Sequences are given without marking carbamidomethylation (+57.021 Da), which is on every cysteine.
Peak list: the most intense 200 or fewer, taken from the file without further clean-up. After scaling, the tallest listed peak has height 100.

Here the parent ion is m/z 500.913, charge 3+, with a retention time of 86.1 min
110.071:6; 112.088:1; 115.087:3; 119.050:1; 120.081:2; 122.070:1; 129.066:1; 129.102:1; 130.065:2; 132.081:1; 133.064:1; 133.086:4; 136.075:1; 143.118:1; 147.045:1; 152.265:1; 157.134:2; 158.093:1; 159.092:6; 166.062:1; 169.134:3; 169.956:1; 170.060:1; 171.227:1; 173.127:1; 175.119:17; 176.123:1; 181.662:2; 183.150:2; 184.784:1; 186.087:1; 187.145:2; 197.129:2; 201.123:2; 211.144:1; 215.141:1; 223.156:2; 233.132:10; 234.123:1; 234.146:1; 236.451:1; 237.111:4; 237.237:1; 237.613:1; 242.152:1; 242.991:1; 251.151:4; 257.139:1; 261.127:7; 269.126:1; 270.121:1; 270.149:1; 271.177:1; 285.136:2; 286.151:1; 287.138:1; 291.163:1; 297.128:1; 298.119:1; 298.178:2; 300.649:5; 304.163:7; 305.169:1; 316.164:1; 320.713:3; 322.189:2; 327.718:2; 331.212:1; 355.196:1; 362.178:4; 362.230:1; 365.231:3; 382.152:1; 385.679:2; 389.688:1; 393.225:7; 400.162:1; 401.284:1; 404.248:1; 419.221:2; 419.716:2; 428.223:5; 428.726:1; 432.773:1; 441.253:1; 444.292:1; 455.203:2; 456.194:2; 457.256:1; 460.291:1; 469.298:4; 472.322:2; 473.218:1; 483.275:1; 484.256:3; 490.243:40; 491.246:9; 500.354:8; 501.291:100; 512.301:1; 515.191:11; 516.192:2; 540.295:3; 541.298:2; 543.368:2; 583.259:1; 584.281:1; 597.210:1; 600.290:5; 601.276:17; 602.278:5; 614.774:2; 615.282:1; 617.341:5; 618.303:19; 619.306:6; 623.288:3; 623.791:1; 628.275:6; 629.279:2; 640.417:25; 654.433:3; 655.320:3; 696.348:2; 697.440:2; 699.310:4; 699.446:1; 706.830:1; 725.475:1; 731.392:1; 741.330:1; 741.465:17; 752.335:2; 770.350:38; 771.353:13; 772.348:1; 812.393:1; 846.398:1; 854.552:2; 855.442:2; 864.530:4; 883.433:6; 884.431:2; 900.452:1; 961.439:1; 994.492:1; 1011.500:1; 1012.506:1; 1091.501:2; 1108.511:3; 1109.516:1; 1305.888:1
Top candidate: AAIHFDDLQWER
Chance of being right: 99%
Mods: none
Chemical formula: C68H97N19O20
Order not fixed by the main ion series: A1-I3
Explained peaks: y1 +R at 175.119, y2 +E at 304.163, y3 +W at 490.243, y4 +Q at 618.303, y5 +L at 731.392, y7 +DD at 961.439, y8 +F at 1108.511, y9^2 +H at 623.288, b4 at 393.225, b5 +F at 540.295, b6 +D at 655.320, b7 +D at 770.350, b7^2 at 385.679, b8 +L at 883.433, b9 +Q at 1011.500, y1-17 at 158.093, y2-18 at 286.151, y2-17 at 287.138, y3-17 at 473.218, y3-17^2 at 237.111, y4-18 at 600.290, y4-17 at 601.276, y4-18^2 at 300.649, y9-17^2 at 614.774, y11-17^2 at 706.830, b7-18 at 752.335, a2 at 115.087, a4 at 365.231, a5 at 512.301, a8 at 855.442, internal IH-28 at 223.156, internal LQ at 242.152, internal IH at 251.151, internal HF-28 at 257.139, internal HF at 285.136, internal AIH at 322.189, internal HFD at 400.162, internal HFDD at 515.191, imm(H) at 110.071, imm(R-17) at 112.088, imm(F) at 120.081, imm(W) at 159.092, y1 13C at 176.123, y3-17^2 13C at 237.613, y2 13C at 305.169, y3 13C at 491.246, internal HFDD 13C at 516.192, b5 13C at 541.298, y4-17 13C at 602.278, y4 13C at 619.306, y9^2 13C at 623.791, b7 13C at 771.353, b8 13C at 884.431, b9 13C at 1012.506, y8 13C at 1109.516
Further peaks fit a co-eluting peptide: M[Oxidation]ITPAALLR (2+, m/z 501.29): b2 at 261.127, b3 at 362.178, y6 at 640.417, y7 at 741.465, y8 at 854.552

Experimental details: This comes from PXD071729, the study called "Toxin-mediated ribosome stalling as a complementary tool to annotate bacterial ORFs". The sample comes from Mycobacterium tuberculosis H37Rv. Digested with trypsin. Spectra from Orbitrap Eclipse.